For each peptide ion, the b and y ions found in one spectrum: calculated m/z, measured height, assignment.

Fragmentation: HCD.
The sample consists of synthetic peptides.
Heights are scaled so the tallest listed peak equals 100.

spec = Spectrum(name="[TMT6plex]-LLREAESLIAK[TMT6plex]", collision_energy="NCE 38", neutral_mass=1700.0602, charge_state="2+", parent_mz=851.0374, mzs=[376.276, 447.313, 343.254, 760.513, 560.397, 941.562, 456.338, 612.439, 960.593, 1141.678, 1089.635, 1254.762, 741.482, 1325.799, 571.343, 673.481, 623.372, 889.556, 627.885, 514.801, 1028.594, 679.914, 663.403, 812.519, 1358.820], intensities=[100, 88, 36, 29, 27, 27, 20, 17, 14, 13, 12, 12, 11, 11, 10, 10, 8, 8, 7, 6, 6, 5, 4, 4, 2], assignment=["y1", "y2", "b1", "y5", "y3", "b6", "b2", "b3", "y7", "b8", "y8", "b9", "b4", "b10", "b8(2+)", "y4", "y9(2+)", "y6", "b9(2+)", "b7(2+)", "b7", "y10(2+)", "b10(2+)", "b5", "y10"])

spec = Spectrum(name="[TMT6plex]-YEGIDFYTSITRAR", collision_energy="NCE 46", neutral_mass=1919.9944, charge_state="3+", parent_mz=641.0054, mzs=[807.409, 579.298, 175.119, 522.276, 393.234, 692.382, 246.156, 557.804, 954.477, 503.305, 484.270, 804.469, 402.738, 703.421, 352.214, 308.698, 402.257, 616.389, 252.156, 967.532], intensities=[100, 74, 48, 38, 29, 20, 15, 12, 9, 7, 6, 6, 5, 5, 4, 3, 2, 2, 1, 1], assignment=["b5", "b3", "y1", "b2", "b1", "b4", "y2", "y9(2+)", "b6", "y4", "y8(2+)", "y7", "y7(2+)", "y6", "y6(2+)", "y5(2+)", "y3", "y5", "y4(2+)", "y8"])

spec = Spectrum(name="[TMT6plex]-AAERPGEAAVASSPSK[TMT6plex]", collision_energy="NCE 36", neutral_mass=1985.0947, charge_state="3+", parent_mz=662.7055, mzs=[560.361, 591.327, 626.846, 280.684, 670.362, 647.393, 734.425, 805.462, 541.793, 713.878, 376.276, 470.756, 329.198, 463.308, 506.275, 501.287, 403.234, 301.207, 406.235, 904.530, 324.200, 743.415, 843.455, 372.244, 975.567, 805.920, 1046.604, 807.936, 1082.579, 1181.648, 1426.749, 665.364, 940.505, 1252.685, 1329.721, 1339.717, 762.404], intensities=[100, 46, 45, 40, 40, 39, 39, 34, 33, 31, 25, 25, 22, 22, 11, 10, 9, 8, 8, 8, 6, 6, 6, 5, 5, 4, 4, 3, 3, 3, 3, 2, 2, 2, 2, 2, 1], assignment=["y3", "b10(2+)", "b11(2+)", "y3(2+)", "b12(2+)", "y4", "y5", "y6", "b9(2+)", "b13(2+)", "y1", "b7(2+)", "b4(2+)", "y2", "b8(2+)", "b3", "y6(2+)", "b1", "b6(2+)", "y7", "y4(2+)", "y13(2+)", "y15(2+)", "b2", "y8", "b15(2+)", "y9", "y14(2+)", "b9", "b10", "b13", "y12(2+)", "b7", "b11", "y12", "b12", "b14(2+)"])

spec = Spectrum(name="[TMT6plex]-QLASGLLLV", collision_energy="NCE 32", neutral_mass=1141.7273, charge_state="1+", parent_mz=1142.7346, mzs=[799.488, 912.572, 686.403, 542.350, 358.229, 471.313, 1025.656, 629.382, 514.360, 601.392], intensities=[100, 89, 60, 57, 53, 50, 39, 35, 6, 6], assignment=["b6", "b7", "b5", "b3", "b1", "b2", "b8", "b4", "y5", "y6"])

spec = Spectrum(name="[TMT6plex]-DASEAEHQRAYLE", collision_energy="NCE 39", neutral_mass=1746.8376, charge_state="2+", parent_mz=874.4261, mzs=[345.197, 832.389, 632.309, 703.346, 916.464, 1403.655, 485.227, 416.234, 549.257, 627.307, 503.266, 744.357, 1116.543, 969.448, 651.346, 662.826, 779.405, 1332.618, 800.899, 1045.506, 1097.506, 1245.586, 148.060, 261.145, 702.331], intensities=[100, 90, 55, 43, 33, 32, 31, 26, 25, 24, 23, 23, 21, 17, 13, 11, 10, 10, 9, 7, 7, 7, 4, 4, 4], assignment=["b1", "b6", "b4", "b5", "y7", "y12", "b7(2+)", "b2", "b8(2+)", "b9(2+)", "b3", "b11(2+)", "y9", "b7", "y5", "b10(2+)", "y6", "y11", "b12(2+)", "y8", "b8", "y10", "y1", "y2", "y12(2+)"])

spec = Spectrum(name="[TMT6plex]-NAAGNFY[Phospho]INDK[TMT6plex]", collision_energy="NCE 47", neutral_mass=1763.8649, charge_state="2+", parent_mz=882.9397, mzs=[344.213, 376.276, 415.250, 657.352, 486.287, 543.309, 804.420, 491.303, 605.346, 718.430, 1047.450], intensities=[100, 62, 55, 33, 30, 18, 14, 10, 10, 5, 1], assignment=["b1", "y1", "b2", "b5", "b3", "b4", "b6", "y2", "y3", "y4", "b7"])

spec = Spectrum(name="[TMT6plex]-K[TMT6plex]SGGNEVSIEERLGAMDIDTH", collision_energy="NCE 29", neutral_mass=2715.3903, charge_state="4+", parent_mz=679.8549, mzs=[820.765, 156.077, 257.124, 744.728, 854.448, 730.411, 629.298, 485.235, 516.298, 565.832, 609.348, 782.423, 665.890, 372.151, 582.325, 706.386, 794.933, 564.777, 662.706, 294.218, 620.019, 639.026, 793.878, 859.361], intensities=[100, 61, 54, 45, 35, 19, 13, 9, 9, 7, 7, 7, 6, 4, 4, 4, 4, 3, 3, 1, 1, 1, 1, 1], assignment=["b19(3+)", "y1", "y2", "b17(3+)", "b20(3+)", "b10(2+)", "y11(2+)", "y4", "b6(2+)", "b7(2+)", "b8(2+)", "b18(3+)", "b9(2+)", "y3", "b12(3+)", "b16(3+)", "b11(2+)", "y10(2+)", "b15(3+)", "b1(2+)", "b13(3+)", "b14(3+)", "y14(2+)", "y8"])

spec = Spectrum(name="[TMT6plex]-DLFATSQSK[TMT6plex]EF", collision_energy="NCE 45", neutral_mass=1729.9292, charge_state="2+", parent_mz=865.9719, mzs=[345.197, 458.281, 605.350, 676.387, 739.419, 777.434, 652.387, 864.466, 954.509, 992.525, 1055.557, 1126.594], intensities=[100, 35, 24, 13, 4, 4, 3, 2, 2, 1, 1, 1], assignment=["b1", "b2", "b3", "b4", "y4", "b5", "y3", "b6", "y6", "b7", "y7", "y8"])

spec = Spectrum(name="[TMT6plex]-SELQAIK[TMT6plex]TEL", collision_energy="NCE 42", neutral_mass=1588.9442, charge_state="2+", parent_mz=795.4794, mzs=[446.245, 687.387, 758.425, 559.329, 317.202, 719.450, 871.509, 614.887, 903.571, 832.534, 729.932, 1031.630, 665.411, 1144.714, 1273.756], intensities=[100, 74, 65, 45, 43, 33, 26, 16, 12, 11, 7, 6, 5, 4, 3], assignment=["b2", "b4", "b5", "b3", "b1", "y4", "b6", "b7(2+)", "y6", "y5", "b9(2+)", "y7", "b8(2+)", "y8", "y9"])

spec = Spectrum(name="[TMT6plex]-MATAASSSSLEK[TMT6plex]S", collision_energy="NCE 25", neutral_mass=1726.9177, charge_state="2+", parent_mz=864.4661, mzs=[811.945, 604.333, 361.211, 432.248, 463.308, 675.370, 1053.562, 966.531, 762.402, 849.434, 533.295, 1124.600, 1296.684, 1367.722, 1265.625, 792.466, 879.498, 1195.637, 705.434, 592.350], intensities=[100, 34, 33, 31, 31, 28, 22, 19, 18, 17, 16, 16, 15, 13, 11, 10, 10, 10, 9, 8], assignment=["b12(2+)", "b4", "b1", "b2", "y2", "b5", "y8", "y7", "b6", "b7", "b3", "y9", "y11", "y12", "b11", "y5", "y6", "y10", "y4", "y3"])

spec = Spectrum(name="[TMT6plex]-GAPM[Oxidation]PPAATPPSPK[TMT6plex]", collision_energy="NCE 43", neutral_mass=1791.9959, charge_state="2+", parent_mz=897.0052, mzs=[473.328, 358.229, 754.466, 287.192, 657.413, 376.276, 455.282, 560.361, 602.317, 596.350, 855.514, 926.551, 938.497, 1094.641, 1191.693], intensities=[100, 86, 56, 52, 27, 26, 22, 21, 14, 6, 5, 1, 1, 1, 1], assignment=["y2", "b2", "y5", "b1", "y4", "y1", "b3", "y3", "b4", "y10(2+)", "y6", "y7", "b8", "y9", "y10"])

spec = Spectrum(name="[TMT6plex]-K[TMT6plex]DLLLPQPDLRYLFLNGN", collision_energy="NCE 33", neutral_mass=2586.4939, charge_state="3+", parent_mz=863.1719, mzs=[521.357, 464.815, 351.731, 633.913, 1041.707, 408.273, 928.623, 1109.610, 1321.690, 1546.801, 739.953, 1086.153, 569.884, 1142.695, 304.125, 702.455, 773.904, 815.539, 190.082, 1012.619, 1199.717, 133.061, 874.545, 1228.228, 1266.819, 417.209, 564.278, 661.349, 956.077, 1224.637], intensities=[100, 67, 26, 26, 23, 19, 16, 14, 14, 12, 10, 8, 7, 6, 5, 5, 5, 5, 4, 4, 4, 3, 2, 2, 2, 1, 1, 1, 1, 1], assignment=["b5(2+)", "b4(2+)", "b2(2+)", "b7(2+)", "b5", "b3(2+)", "b4", "y9", "y11", "y13", "b9(2+)", "b14(2+)", "b6(2+)", "b15(2+)", "y3", "b2", "y13(2+)", "b3", "y2", "b13(2+)", "b16(2+)", "y1", "b11(2+)", "b17(2+)", "b7", "y4", "y5", "y11(2+)", "b12(2+)", "y10"])

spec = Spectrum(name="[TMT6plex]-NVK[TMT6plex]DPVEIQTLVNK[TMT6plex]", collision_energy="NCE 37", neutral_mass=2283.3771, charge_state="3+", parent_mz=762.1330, mzs=[458.287, 620.869, 490.319, 589.387, 741.440, 803.519, 556.347, 376.276, 677.411, 915.566, 702.471, 791.964, 931.577, 1369.825, 1240.730, 344.213, 506.813, 1044.661, 400.773, 443.282, 1173.704, 800.539, 848.506, 898.040, 1111.688, 1353.814, 685.416, 921.559], intensities=[100, 47, 27, 24, 22, 17, 16, 14, 14, 13, 12, 9, 9, 9, 6, 5, 5, 5, 4, 4, 4, 2, 2, 2, 2, 2, 1, 1], assignment=["b4(2+)", "b7(2+)", "y2", "y3", "b9(2+)", "y5", "b6(2+)", "y1", "b8(2+)", "b4", "y4", "b10(2+)", "y6", "y10", "b7", "b1", "b5(2+)", "y7", "b3(2+)", "b2", "y8", "b3", "b11(2+)", "b12(2+)", "b6", "b8", "y10(2+)", "y12(2+)"])